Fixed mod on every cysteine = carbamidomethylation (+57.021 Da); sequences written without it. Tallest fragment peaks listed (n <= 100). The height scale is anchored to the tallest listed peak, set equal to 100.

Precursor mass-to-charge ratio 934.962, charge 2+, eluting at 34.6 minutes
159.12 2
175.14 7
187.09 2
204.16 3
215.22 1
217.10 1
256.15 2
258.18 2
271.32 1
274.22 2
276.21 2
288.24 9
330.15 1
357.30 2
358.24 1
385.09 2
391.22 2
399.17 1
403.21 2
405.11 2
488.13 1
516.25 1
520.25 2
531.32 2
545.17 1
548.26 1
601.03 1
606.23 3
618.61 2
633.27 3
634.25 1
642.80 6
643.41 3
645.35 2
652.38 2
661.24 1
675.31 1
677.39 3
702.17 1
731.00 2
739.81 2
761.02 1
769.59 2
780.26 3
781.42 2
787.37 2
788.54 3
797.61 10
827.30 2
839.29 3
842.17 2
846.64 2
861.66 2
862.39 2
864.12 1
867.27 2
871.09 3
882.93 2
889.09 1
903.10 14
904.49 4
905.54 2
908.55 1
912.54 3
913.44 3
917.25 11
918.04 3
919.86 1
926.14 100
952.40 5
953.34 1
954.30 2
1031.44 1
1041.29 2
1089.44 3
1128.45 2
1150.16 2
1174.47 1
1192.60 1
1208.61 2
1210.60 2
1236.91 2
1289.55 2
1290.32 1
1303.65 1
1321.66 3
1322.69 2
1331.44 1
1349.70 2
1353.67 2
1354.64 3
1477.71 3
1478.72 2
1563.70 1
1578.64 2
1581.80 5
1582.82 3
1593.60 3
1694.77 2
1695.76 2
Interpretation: ESDRHTLLHFLEDEK (confidence 99%)
Molecular formula: C81H125N23O28
Theoretical neutral mass: 1867.9064 Da
Share of listed intensity explained: 45%
Bonds covered: 6 of 14
Protein: Translocation protein SEC63 homolog (SEC63, Q9UGP8)
Position in protein: 417-431
Observed mass: 1867.909 Da
Interpreted peaks: {"y2 +EK": 276.21, "y4 +ED": 520.25, "y5 +L": 633.27, "y6 +F": 780.26, "y7 +H": 917.25, "b7": 839.29, "b8 +L": 952.40, "b9 +H": 1089.44, "b13": 1593.60, "b13++": 797.61, "a11": 1321.66, "a14": 1694.77, "precursor-H2O++": 926.14, "y5 iso1": 634.25, "y6 iso1": 781.42, "b8 iso1": 953.34}

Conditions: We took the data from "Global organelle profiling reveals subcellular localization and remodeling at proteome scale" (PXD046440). Organisms in this study: Homo sapiens and Human coronavirus OC43. Conditions of this sample: strain: HEK293; material: cells. Digest: trypsin. The spectra come from Orbitrap Fusion Lumos, and fragmentation was by HCD. Expect fragment mass errors of up to 0.5 m/z.